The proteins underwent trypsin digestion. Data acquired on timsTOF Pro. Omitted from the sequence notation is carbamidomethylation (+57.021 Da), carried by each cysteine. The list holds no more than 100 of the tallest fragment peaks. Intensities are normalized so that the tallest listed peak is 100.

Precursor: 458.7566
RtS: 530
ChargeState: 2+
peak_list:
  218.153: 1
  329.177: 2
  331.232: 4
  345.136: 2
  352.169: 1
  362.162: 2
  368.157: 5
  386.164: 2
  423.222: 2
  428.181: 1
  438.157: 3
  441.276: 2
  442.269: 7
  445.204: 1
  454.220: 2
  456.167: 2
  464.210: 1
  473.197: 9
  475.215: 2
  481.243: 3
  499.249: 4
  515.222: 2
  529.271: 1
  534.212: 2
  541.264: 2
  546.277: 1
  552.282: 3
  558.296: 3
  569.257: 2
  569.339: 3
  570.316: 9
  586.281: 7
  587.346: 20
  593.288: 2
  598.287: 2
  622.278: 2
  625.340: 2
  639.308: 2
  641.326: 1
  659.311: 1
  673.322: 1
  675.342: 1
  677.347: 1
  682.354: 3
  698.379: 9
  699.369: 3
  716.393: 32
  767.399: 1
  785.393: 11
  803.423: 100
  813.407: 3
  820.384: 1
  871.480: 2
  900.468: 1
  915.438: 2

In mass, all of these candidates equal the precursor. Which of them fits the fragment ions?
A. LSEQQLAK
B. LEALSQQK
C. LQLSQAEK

A

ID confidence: 0.99
Identified fragments: y2 at 218.153; y3 at 331.232; internal EQQ-H2O at 368.157; internal EQQ at 386.164; y4-NH3 at 442.269; internal SEQQ at 473.197; internal EQQL at 499.249; b5-NH3 at 569.257; y5-NH3 at 570.316; b5 at 586.281; y5 at 587.346; y6-H2O at 698.379; b6 at 699.369; y6 at 716.393; y7 at 803.423